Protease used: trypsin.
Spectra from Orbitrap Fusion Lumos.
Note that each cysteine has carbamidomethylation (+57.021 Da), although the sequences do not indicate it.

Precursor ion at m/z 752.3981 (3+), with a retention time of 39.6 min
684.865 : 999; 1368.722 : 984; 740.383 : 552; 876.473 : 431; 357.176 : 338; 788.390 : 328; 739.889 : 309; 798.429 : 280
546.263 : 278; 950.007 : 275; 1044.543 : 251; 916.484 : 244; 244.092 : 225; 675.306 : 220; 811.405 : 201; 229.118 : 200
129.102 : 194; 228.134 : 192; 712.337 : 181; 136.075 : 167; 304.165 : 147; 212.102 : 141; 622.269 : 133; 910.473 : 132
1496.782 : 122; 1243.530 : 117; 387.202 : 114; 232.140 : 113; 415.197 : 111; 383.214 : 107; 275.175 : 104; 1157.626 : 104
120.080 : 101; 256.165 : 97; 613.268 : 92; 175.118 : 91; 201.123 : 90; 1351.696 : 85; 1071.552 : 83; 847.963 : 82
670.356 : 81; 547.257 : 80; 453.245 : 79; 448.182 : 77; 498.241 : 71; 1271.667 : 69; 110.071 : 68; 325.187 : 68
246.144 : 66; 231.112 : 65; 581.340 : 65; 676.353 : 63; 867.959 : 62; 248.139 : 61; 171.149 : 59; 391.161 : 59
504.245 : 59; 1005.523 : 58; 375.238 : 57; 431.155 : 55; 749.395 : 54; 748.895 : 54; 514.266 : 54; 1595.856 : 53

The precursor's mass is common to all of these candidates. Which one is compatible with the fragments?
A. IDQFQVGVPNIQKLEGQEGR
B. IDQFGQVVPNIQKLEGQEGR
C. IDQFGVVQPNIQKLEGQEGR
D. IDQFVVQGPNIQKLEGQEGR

C = IDQFGVVQPNIQKLEGQEGR.

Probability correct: 0.99
Ions assigned:
120.08 → imm F
175.12 → y(1)
201.12 → a(2)
212.10 → internal-PN
228.13 → internal-VQ
229.12 → b(2)
232.14 → y(2)
244.09 → internal-DQ
256.17 → internal-GVV
304.17 → internal-FGV
325.19 → internal-VQP
357.18 → b(3)
391.16 → internal-DQF
448.18 → internal-DQFG
453.25 → internal-QPNI
504.25 → b(4)
514.27 → y(9)-17^2
546.26 → y(5)
581.34 → internal-PNIQK
675.31 → y(6)
676.35 → y(12)-17^2
684.87 → y(12)^2
739.89 → y(13)-18^2
740.38 → y(13)-17^2
748.90 → y(13)^2
749.40 → y(13)^2 isotope
788.39 → y(7)
798.43 → y(14)^2
847.96 → y(15)^2
867.96 → y(16)-17^2
876.47 → y(16)^2
916.48 → y(8)
950.01 → y(17)^2
1005.52 → y(18)-17^2
1044.54 → y(9)
1071.55 → y(19)^2
1157.63 → y(10)
1271.67 → y(11)
1351.70 → y(12)-17
1368.72 → y(12)
1496.78 → y(13)
1595.86 → y(14)